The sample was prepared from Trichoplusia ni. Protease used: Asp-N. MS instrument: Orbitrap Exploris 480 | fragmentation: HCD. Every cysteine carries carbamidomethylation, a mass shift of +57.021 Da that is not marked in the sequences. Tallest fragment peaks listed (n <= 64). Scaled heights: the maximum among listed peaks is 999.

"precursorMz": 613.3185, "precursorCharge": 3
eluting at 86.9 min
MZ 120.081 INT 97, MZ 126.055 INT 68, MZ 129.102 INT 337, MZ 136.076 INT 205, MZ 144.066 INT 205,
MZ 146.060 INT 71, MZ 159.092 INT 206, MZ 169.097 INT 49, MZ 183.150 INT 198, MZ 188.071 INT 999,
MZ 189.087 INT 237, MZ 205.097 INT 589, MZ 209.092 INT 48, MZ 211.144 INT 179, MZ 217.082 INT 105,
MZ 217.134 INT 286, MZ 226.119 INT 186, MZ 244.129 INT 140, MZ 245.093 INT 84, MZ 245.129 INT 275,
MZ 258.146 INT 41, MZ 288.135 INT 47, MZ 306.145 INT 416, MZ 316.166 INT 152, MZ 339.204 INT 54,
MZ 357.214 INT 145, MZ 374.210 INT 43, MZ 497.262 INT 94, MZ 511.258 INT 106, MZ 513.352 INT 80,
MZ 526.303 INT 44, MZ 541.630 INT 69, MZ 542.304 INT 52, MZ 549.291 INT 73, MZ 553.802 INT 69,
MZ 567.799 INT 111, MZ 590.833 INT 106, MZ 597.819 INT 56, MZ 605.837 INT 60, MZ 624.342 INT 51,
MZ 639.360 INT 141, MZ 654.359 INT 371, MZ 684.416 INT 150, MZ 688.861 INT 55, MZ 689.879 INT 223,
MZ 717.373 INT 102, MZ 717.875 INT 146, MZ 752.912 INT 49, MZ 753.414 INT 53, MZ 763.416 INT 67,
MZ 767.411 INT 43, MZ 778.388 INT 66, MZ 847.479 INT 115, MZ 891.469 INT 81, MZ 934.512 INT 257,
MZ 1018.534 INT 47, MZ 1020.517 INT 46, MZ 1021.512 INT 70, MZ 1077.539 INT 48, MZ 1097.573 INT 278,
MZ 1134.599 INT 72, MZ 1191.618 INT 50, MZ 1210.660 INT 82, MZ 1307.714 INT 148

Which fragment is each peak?
159.092 → W immonium
205.097 → y1
226.119 → b2-H2O
244.129 → b2
258.146 → b5^2
288.135 → y2-H2O
306.145 → y2
339.204 → b3-H2O
357.214 → b3
511.258 → b10^2
567.799 → b11^2
624.342 → b12^2
688.861 → b13^2
717.373 → b14^2
717.875 → b14^2 M+1
1021.512 → b10
1134.599 → b11

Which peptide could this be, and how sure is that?
1) DKISAGPQSHILEGVTW | confident, 99%

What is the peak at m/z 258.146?
m/z 258.146 is labelled b5^2, which refers to the first 5 residues (DKISA), charge 2+.

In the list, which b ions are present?
b2, b3, b5, b10, b11, b12, b13 and b14.

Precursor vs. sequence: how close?
The calculated value is m/z 613.3196, and the resulting error is -1.8 ppm.